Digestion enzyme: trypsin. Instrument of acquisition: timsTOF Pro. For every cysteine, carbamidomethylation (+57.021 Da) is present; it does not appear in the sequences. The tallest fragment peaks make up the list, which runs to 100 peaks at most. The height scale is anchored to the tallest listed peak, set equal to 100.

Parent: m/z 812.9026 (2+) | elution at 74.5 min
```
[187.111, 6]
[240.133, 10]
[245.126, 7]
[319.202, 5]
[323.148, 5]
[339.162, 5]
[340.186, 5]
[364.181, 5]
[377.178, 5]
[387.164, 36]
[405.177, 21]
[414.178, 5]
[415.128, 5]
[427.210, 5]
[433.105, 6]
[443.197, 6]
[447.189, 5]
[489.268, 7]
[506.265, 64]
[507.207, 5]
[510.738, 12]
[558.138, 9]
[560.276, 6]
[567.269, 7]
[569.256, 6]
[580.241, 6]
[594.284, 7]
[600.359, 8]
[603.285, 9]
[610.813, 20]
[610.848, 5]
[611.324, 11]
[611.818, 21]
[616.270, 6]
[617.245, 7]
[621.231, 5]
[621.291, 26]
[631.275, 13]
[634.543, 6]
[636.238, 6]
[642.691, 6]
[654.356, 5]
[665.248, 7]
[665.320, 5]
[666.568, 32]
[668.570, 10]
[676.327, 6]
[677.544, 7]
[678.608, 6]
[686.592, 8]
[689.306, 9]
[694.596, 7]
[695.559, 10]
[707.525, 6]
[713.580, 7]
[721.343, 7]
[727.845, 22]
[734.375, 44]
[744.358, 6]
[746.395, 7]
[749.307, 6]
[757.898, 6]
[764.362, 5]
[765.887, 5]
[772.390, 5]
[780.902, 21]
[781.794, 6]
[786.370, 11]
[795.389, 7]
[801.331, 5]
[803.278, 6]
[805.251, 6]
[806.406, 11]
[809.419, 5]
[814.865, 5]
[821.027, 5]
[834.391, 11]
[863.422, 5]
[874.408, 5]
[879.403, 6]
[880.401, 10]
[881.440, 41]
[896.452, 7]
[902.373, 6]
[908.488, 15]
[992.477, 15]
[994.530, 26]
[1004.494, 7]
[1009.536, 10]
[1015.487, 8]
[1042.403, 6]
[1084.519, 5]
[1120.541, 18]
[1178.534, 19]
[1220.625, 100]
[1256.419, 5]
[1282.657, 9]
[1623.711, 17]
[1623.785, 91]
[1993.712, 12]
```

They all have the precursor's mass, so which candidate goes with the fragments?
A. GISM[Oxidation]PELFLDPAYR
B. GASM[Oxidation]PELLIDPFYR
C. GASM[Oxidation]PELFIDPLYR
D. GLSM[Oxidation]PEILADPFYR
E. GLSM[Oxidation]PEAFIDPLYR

A: GISM[Oxidation]PELFLDPAYR.

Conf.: 0.99
Fragment matches: 506.265 (y4), 621.291 (y5 +D), 734.375 (y6 +L), 881.440 (y7 +F), 994.530 (y8 +L), 1220.625 (y10 +PE), 610.813 (y10 2+), 727.845 (y12 2+ +SM[Oxidation]), 405.177 (b4), 631.275 (b6 +PE), 744.358 (b7 +L), 1004.494 (b9 +FL), 603.285 (y5-H2O), 863.422 (y7-H2O), 240.133 (b3-H2O), 387.164 (b4-H2O), 567.269 (b6-CH4SO), 377.178 (a4), 780.902 (parent-CH4SO 2+), 489.268 (int. LFLD)